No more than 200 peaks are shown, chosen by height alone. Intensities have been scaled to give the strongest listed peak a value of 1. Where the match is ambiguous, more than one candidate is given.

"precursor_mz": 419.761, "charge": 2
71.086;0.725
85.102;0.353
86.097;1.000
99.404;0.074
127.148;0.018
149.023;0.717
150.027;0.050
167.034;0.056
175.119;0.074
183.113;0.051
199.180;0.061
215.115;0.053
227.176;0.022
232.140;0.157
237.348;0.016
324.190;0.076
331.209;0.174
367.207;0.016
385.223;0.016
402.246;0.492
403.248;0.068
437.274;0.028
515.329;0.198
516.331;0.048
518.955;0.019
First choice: (-17.03)-QVLLAVGR, secure
Modifications: cyclisation to pyroglutamate on the N-terminus | Protein: DNA damage-binding protein 1 (ddb1, Q6P6Z0) | Species: Xenopus laevis | Observed mass: 837.507 Da | Order not fixed by the main ion series: Q1-L3
Annotated peaks: imm L/I at 86.097, y1+ at 175.119, a2+ at 183.113, int. LL-CO at 199.180, y2-NH3+ at 215.115, int. LL at 227.176, y2+ at 232.140, b3+ at 324.190, y3+ at 331.209, y4-NH3+ at 385.223, y4+ at 402.246, y4+ M+1 at 403.248, b4+ at 437.274, y5+ at 515.329, y5+ M+1 at 516.331

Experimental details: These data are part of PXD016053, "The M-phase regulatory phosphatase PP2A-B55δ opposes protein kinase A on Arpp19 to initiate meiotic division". Sampled organism(s): Xenopus laevis. Digestion was done with trypsin. Acquisition was done on Q Exactive Plus.